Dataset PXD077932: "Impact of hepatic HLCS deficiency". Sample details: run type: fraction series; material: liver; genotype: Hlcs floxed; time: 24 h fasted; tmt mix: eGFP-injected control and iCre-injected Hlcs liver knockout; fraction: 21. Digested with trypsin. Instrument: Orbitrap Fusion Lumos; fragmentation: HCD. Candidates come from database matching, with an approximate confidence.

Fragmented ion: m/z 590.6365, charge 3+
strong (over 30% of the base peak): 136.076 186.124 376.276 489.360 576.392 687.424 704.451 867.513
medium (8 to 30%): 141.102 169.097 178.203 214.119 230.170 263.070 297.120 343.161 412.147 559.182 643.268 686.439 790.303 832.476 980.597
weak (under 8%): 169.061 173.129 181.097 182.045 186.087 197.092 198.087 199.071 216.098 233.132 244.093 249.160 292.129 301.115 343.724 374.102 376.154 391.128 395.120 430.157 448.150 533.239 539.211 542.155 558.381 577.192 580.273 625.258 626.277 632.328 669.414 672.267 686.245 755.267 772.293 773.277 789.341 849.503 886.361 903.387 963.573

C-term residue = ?
Lysine (K).

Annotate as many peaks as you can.
y1	376.276
y2	489.360
y3	576.392
y4	704.451
y5	867.513
y6	980.597
b2	214.119
b3	343.161
b6	643.268
b7	790.303
b8	903.387
y3-H2O	558.381
y4-H2O	686.439
y4-NH3	687.424
y4-H2O++	343.724
y5-H2O	849.503
y6-NH3	963.573
b2-NH3	197.092
b6-H2O	625.258
b7-H2O	772.293
b7-NH3	773.277
b8-NH3	886.361
a2	186.124
GQ internal	186.087
QS-H2O internal	198.087
QS internal	216.098
QD internal	244.093
DM[+15.9949] internal	263.070
YQ internal	292.129
GQD internal	301.115
DM[+15.9949]L internal	376.154
QDM[+15.9949] internal	391.128
EGQD internal	430.157
GQDM[+15.9949] internal	448.150
imm Y	136.076
intact tag	230.170

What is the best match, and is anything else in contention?
#1 NVEGQDM[+15.9949]LYQSLK[+229.1629] [99%]